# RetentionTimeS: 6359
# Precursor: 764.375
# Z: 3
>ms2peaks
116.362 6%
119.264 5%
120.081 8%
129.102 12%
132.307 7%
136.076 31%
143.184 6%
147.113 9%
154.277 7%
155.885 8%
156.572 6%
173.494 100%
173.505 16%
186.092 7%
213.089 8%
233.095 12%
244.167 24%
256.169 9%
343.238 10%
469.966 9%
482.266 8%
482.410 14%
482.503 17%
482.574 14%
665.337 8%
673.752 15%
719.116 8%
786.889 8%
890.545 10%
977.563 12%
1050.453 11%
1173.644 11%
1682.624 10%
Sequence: KLDDSC(cm)SGSVTYSYSALIVPK - fairly high
Mods: carboxymethylation on C6; Formula: C100H159N23O36S; Monoisotopic mass: 2290.1039 Da; Precursor neutral mass: 2290.103 Da
Peak labels: 136.08 -> imm. Y, 244.17 -> y2, 129.10 -> y1-18, 977.56 -> y9, 1050.45 -> b10, 890.55 -> y8, 343.24 -> y3, 147.11 -> y1

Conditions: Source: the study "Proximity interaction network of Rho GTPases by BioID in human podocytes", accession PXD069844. The material is from Homo sapiens. The sample: material: immortalized podocytes, streptavidin pulldown; treatment: BioID bait Rac1; genotype: wild type. Peptides were generated by digestion with trypsin. What were the spectra measured on? Orbitrap Fusion.